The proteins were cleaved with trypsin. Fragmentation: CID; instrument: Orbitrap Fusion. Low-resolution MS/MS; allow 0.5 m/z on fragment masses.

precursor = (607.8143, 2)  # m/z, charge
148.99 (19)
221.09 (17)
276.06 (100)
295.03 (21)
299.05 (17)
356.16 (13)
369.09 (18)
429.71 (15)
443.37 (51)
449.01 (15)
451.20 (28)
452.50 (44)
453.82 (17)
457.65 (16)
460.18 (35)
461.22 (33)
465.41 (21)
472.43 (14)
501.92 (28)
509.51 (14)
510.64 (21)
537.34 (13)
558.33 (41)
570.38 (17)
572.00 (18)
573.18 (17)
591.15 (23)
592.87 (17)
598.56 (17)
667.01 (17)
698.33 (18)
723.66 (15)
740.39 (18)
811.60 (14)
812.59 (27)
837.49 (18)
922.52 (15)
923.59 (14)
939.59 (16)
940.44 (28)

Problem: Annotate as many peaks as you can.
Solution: 276.06: y2; 295.03: b3-H2O; 570.38: b6; 698.33: b7; 811.60: b8; 922.52: b9-NH3; 939.59: b9

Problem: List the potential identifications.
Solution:
1. AQLSGLQLQPC[Carbamidomethyl] [98%]

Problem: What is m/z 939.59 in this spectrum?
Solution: That's b9 at m/z 939.59, in other words the first 9 residues (AQLSGLQLQ), charge 1+.

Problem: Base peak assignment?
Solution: The signal at m/z 276.06 is annotated y2: the last 2 residues (PC), charge 1+.